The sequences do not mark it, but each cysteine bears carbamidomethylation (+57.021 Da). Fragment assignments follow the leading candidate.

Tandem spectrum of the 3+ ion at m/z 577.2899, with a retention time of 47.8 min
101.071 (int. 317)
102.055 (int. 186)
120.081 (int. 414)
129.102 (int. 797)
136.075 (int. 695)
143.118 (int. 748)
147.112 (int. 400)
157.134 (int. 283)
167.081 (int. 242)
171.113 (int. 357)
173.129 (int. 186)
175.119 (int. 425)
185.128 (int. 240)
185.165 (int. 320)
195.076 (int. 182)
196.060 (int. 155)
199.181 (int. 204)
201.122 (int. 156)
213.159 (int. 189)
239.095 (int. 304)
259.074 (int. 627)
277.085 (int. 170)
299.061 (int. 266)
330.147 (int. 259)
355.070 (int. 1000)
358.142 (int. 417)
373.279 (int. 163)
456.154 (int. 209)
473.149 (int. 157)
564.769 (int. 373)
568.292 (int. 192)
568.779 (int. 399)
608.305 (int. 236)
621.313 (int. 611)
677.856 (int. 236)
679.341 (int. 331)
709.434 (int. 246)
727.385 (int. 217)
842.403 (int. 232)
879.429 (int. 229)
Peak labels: 147.112 y1; 608.305 y5; 679.341 y6; 842.403 y7; 564.769 y10^2+; 621.313 y11^2+; 677.856 y12^2+; 727.385 y13^2+; 277.085 b2; 129.102 y1-H2O; 259.074 b2-H2O; 358.142 b3-H2O; 102.055 a1; 101.071 imm(Q); 136.075 imm(Y)
Possible identities:
1. EM[Oxidation]VILGTQYAGEM[Oxidation]KK, probability 99%
Modifications: oxidation on M2 and oxidation on M13
Monoisotopic mass: 1728.8426 Da
Mass error: +3.0 ppm
Neutral mass: 1728.848 Da

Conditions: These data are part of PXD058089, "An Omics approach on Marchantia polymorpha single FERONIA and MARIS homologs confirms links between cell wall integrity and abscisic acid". The sample was prepared from Marchantia polymorpha. Recorded for this sample: run type: fraction series; material: thallus with rhizoids; pooled conditions: Tak-1, Tak-2, Mpfer-1, Mpmri-1; extract: strong cation exchange fractionation; fraction: SCX fraction 7. Proteolysis was carried out with trypsin. Data were collected with HCD fragmentation on Q Exactive Plus.